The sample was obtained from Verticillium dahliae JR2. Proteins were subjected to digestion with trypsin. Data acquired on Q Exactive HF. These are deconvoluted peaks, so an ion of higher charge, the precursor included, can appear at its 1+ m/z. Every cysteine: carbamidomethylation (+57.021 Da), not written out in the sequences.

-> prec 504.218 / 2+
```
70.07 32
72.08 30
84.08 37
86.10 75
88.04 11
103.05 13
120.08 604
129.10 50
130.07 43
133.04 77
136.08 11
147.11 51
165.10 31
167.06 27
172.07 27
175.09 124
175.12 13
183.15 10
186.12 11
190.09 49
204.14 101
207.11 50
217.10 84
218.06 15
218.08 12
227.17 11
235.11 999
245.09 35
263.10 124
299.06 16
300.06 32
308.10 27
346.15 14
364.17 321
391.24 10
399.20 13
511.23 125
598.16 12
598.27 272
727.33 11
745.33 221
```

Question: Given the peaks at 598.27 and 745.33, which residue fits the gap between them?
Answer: The residue matching the gap of 147.06 is phenylalanine (F), residue mass 147.07.

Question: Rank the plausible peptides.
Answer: DFFSFCGK
Conf.: high, 99%

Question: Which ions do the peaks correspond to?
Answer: {"84.08": "immonium K-NH3", "88.04": "a1", "120.08": "immonium F", "129.10": "y1-H2O", "133.04": "immonium C(cam)", "147.11": "y1", "186.12": "y2-H2O", "204.14": "y2", "218.06": "int. CG", "235.11": "a2", "245.09": "b2-H2O", "263.10": "b2", "308.10": "int. FC", "346.15": "y3-H2O", "364.17": "y3", "511.23": "y4", "598.27": "y5", "727.33": "y6-H2O", "745.33": "y6"}